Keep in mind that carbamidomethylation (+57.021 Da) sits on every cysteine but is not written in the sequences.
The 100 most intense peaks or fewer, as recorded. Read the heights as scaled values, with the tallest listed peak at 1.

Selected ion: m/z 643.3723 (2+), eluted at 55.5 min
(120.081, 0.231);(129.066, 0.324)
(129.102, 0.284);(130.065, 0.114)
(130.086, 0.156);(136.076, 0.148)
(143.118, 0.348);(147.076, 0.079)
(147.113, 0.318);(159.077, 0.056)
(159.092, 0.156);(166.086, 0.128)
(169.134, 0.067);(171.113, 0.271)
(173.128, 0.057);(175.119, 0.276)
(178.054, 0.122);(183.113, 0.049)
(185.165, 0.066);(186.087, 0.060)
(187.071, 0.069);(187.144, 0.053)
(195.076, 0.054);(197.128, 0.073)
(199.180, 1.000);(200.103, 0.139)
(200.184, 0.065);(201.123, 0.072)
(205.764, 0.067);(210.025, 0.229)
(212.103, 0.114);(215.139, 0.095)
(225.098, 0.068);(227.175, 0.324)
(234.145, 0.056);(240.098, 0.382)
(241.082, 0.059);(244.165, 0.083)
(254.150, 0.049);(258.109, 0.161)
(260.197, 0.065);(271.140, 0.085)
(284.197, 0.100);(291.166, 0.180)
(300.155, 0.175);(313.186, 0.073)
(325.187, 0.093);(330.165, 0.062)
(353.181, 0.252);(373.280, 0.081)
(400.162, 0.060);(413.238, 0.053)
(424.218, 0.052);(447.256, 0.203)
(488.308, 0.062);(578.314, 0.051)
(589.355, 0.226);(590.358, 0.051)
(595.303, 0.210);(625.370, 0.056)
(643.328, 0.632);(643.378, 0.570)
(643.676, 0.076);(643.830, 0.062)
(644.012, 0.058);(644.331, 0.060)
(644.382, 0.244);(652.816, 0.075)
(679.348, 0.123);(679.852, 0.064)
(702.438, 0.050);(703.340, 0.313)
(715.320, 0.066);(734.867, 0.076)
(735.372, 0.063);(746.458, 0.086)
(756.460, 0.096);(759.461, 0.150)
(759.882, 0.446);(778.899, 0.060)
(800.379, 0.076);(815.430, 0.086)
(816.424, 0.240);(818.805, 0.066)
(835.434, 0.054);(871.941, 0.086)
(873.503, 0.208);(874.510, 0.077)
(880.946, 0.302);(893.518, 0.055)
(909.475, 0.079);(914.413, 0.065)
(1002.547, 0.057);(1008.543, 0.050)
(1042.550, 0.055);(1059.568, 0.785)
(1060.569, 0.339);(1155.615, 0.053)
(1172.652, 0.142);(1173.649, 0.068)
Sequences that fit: {"ILGENGITDLIK": "near certain, 99%"}
PTMs: none
Formula: C57H100N14O19
Calculated mass: 1284.7289 Da
Explained intensity: 34%
Bonds covered: 11 of 11
Protein: L-lactate dehydrogenase A-like 6A (LDHAL6A, Q6ZMR3)
Residues: 294-305
Species: Homo sapiens
Precursor neutral mass: 1284.730 Da
Cleavage: one end was not made by the enzyme
What each peak is: 147.11 y1, 260.20 y2, 373.28 y3, 488.31 y4, 589.36 y5, 702.44 y6, 759.46 y7, 873.50 y8, 1002.55 y9, 1059.57 y10, 1172.65 y11, 227.18 b2, 284.20 b3, 413.24 b4, 129.10 y1-18, 130.09 y1-17, 1042.55 y10-17, 1155.62 y11-17, 578.31 y11-17^2, 1008.54 b10-18, 199.18 a2, 300.16 internal-LGE, 330.17 internal-ITD, 200.18 a2 13C, 590.36 y5 13C, 874.51 y8 13C, 1060.57 y10 13C, 1173.65 y11 13C

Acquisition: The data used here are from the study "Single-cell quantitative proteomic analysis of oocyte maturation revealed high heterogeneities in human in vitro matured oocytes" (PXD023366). The sample under study is from Homo sapiens. Protein digestion was performed with trypsin. Mass spectrometer: Q Exactive HF. Fragmentation method: HCD.